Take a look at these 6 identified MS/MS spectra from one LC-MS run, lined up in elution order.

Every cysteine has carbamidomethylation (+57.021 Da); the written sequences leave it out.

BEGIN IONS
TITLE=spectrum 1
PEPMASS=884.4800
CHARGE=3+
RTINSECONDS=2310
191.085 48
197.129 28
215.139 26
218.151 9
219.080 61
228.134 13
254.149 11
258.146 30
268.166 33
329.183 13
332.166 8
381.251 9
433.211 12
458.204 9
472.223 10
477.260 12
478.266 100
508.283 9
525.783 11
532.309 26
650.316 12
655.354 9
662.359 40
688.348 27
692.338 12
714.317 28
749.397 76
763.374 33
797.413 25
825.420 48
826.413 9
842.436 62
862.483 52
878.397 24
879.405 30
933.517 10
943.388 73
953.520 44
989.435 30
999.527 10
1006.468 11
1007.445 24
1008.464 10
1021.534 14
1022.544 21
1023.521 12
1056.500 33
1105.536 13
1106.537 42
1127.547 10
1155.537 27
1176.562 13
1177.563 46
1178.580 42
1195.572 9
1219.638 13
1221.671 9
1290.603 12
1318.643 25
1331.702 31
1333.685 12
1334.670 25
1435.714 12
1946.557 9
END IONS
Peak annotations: 478.266 y4; 650.316 y6 +GD; 933.517 y9 +GLI; 1219.638 y13; 688.348 b6; 825.420 b7 +H; 953.520 b8 +K; 477.260 b8^2+; 525.783 b9^2+ +P
Possible peptides:
- RFQQAGHKPVALVGGATGLIGDPSFK | 0.90
Mods: none | Calculated mass: 2650.4344 Da | Matched intensity: 17%
Looks chimeric with: ARNEQDGGDLVYFQGHISPGVYAR, 3+, precursor 883.77. Ions: 714.317 b6; 749.397 y7; 862.483 y8; 943.388 b9; 1155.537 b11

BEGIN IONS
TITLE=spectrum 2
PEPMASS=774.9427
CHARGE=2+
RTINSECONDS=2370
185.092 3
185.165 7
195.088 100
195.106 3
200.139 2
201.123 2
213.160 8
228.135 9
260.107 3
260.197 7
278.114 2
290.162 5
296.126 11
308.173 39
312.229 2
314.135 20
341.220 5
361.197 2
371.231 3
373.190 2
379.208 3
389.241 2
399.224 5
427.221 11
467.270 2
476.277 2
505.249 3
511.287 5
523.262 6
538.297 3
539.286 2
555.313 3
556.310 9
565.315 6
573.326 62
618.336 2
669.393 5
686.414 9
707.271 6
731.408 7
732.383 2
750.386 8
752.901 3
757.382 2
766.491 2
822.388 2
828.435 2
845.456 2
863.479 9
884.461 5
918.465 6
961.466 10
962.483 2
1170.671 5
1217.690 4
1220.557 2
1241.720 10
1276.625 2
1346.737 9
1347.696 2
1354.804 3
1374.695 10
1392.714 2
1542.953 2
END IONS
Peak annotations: 260.197 y2 +IK; 389.241 y3 +E; 476.277 y4 +S; 573.326 y5 +P; 686.414 y6 +L; 1170.671 y11; 1241.720 y12 +A; 1354.804 y13 +I; 195.088 b2 +GH; 308.173 b3 +I; 379.208 b4 +A; 523.262 b6 +GS; 750.386 b8 +IN; 863.479 b9 +L; 371.231 y3-H2O; 555.313 y5-H2O; 669.393 y6-NH3; 290.162 b3-H2O; 361.197 b4-H2O; 505.249 b6-H2O; 618.336 b7-H2O; 732.383 b8-H2O; 845.456 b9-H2O; 185.092 internal PS; 200.139 internal IN-CO; 201.123 internal SI; 228.135 internal IN; 296.126 internal PSE-H2O; 314.135 internal PSE; 341.220 internal INL; 427.221 internal LPSE
Possible peptides:
- GHIAGSINLLPSEIK | 0.99
Mods: none | Calculated mass: 1547.8671 Da | Matched intensity: 72%

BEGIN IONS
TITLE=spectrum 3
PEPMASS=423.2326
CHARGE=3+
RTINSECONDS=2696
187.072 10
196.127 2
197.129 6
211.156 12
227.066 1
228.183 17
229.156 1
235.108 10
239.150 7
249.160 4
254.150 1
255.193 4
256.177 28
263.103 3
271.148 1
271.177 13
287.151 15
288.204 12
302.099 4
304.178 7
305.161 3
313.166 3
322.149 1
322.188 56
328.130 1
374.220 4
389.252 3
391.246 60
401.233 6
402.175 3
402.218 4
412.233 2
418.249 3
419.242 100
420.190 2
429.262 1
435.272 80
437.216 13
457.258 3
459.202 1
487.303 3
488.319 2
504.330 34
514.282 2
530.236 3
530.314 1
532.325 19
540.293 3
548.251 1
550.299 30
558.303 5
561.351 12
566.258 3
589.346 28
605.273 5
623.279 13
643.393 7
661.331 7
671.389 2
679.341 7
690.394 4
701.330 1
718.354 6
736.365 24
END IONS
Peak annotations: 288.204 y2 +RL; 435.272 y3 +F; 550.299 y4 +D; 679.341 y5 +E; 736.365 y6 +G; 256.177 b2 +RV; 419.242 b3 +Y; 532.325 b4 +L; 589.346 b5 +G; 271.177 y2-NH3; 418.249 y3-NH3; 661.331 y5-H2O; 718.354 y6-H2O; 239.150 b2-NH3; 401.233 b3-H2O; 402.218 b3-NH3; 228.183 a2; 391.246 a3; 504.330 a4; 561.351 a5; 187.072 internal GE; 235.108 internal DF-CO; 263.103 internal DF; 302.099 internal GED; 304.178 internal FR; 548.251 internal EDFR
Possible peptides:
- RVYLGEDFRL | 0.99
Mods: none | Calculated mass: 1266.6721 Da | Matched intensity: 73%

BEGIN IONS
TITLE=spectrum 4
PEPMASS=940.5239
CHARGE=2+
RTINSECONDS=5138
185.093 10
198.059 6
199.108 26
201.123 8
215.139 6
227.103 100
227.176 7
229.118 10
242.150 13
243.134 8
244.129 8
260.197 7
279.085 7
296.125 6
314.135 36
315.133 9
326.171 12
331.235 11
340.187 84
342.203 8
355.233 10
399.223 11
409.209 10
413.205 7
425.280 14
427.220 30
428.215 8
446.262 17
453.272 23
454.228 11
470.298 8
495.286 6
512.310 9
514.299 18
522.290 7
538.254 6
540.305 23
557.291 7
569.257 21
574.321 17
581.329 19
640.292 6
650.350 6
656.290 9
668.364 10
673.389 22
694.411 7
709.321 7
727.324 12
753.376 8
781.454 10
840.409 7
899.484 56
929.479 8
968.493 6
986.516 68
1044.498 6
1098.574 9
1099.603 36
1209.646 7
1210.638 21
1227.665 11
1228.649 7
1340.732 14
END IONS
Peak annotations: 260.197 y2 +LK; 331.235 y3 +A; 446.262 y4 +D; 574.321 y5 +Q; 673.389 y6 +V; 899.484 y8 +PE; 986.516 y9 +S; 1099.603 y10 +I; 1227.665 y11 +Q; 201.123 b2 +IS; 427.220 b4 +PE; 540.305 b5 +L; 781.454 b7 +LQ; 557.291 y5-NH3; 1209.646 y11-H2O; 1210.638 y11-NH3; 409.209 b4-H2O; 522.290 b5-H2O; 399.223 a4; 512.310 a5; 296.125 internal SPE-H2O; 314.135 internal SPE; 315.133 internal QDA; 326.171 internal PEV; 340.187 internal PEL; 355.233 internal LLQ; 413.205 internal SPEV; 428.215 internal QDAL; 453.272 internal PELL; 454.228 internal PEVQ; 569.257 internal PEVQD; 581.329 internal PELLQ; 640.292 internal PEVQDA; 694.411 internal PELLQI
Possible peptides:
- ISPELLQISPEVQDALK | 0.99
Mods: none | Calculated mass: 1879.0302 Da | Matched intensity: 64%

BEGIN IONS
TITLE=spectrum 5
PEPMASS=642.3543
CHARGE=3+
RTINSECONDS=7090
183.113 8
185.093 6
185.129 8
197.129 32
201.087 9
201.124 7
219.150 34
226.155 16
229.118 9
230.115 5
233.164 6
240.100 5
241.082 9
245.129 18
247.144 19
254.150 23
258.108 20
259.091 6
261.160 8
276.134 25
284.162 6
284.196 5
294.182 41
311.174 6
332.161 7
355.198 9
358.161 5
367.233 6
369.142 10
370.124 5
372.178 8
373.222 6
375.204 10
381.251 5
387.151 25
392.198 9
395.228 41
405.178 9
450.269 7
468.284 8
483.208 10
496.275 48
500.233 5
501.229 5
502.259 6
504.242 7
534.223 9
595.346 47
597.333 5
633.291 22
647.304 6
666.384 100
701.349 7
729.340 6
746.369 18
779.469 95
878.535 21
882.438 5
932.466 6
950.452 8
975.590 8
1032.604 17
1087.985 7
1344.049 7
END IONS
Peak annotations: 294.182 y2 +FK; 395.228 y3 +T; 496.275 y4 +T; 595.346 y5 +V; 666.384 y6 +A; 779.469 y7 +L; 878.535 y8 +V; 975.590 y9 +P; 1032.604 y10 +G; 247.144 b2 +VF; 375.204 b3 +Q; 504.242 b4 +E; 633.291 b5 +E; 746.369 b6 +I; 950.452 b8 +FG; 729.340 b6-NH3; 932.466 b8-H2O; 219.150 a2; 183.113 internal VT-H2O; 185.129 internal LA; 197.129 internal PV; 201.124 internal VT; 230.115 internal QE-CO; 233.164 internal IF-CO; 240.100 internal QE-H2O; 241.082 internal EE-H2O; 254.150 internal GPV; 258.108 internal QE; 259.091 internal EE; 261.160 internal IF; 276.134 internal FQ; 284.196 internal VLA; 367.233 internal GPVL; 369.142 internal QEE-H2O; 372.178 internal EEI; 381.251 internal PVLA; 387.151 internal QEE; 405.178 internal FQE; 500.233 internal QEEI; 534.223 internal FQEE
Possible peptides:
- VFQEEIFGPVLAVTTFK | 0.99
Mods: none | Calculated mass: 1924.0346 Da | Matched intensity: 81%

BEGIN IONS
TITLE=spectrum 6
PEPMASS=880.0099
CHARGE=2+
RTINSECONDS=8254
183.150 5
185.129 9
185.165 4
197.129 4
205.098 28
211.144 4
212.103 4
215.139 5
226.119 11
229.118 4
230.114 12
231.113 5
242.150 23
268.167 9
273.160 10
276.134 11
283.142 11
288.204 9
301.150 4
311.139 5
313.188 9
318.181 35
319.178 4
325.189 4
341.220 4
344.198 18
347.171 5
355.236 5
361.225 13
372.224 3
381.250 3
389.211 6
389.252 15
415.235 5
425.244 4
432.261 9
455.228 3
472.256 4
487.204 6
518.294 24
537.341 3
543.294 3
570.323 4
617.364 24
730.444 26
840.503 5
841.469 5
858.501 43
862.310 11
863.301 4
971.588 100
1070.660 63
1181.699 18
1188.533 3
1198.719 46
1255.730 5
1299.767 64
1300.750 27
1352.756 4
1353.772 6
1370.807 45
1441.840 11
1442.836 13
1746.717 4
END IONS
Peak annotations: 288.204 y2 +LR; 389.252 y3 +T; 518.294 y4 +E; 617.364 y5 +V; 730.444 y6 +L; 858.501 y7 +Q; 971.588 y8 +L; 1070.660 y9 +V; 1198.719 y10 +Q; 1299.767 y11 +T; 1370.807 y12 +A; 1441.840 y13 +A; 205.098 b2 +FG; 318.181 b3 +L; 372.224 y3-NH3; 840.503 y7-H2O; 1181.699 y10-NH3; 1353.772 y12-NH3; 543.294 b6-H2O; 1352.756 b13-H2O; 185.129 internal LA; 197.129 internal TL-H2O; 212.103 internal TQ-H2O; 215.139 internal TL; 229.118 internal VE; 230.114 internal TQ; 242.150 internal LQ; 283.142 internal ATQ-H2O; 301.150 internal ATQ; 313.188 internal GLAA; 341.220 internal QVL; 355.236 internal LQL; 1442.836 y13 13C
Possible peptides:
- FGLAATQVLQLVETLR | 0.99
Mods: none | Calculated mass: 1758.0040 Da | Matched intensity: 76%

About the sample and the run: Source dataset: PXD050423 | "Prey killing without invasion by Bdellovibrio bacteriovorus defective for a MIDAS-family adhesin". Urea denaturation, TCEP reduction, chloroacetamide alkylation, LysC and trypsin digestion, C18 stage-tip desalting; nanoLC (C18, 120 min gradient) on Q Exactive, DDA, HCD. Sample conditions: organism: Escherichia coli prey with Bdellovibrio bacteriovorus predator; strain: B. bacteriovorus HD100 Δbd0875 on E. coli S17-1; material: empty bdelloplasts enriched by Percoll gradient; genotype: predator deletion of bd0875 (MIDAS adhesin). Digestion of the proteins employed trypsin. MS/MS on Q Exactive, fragmentation by HCD.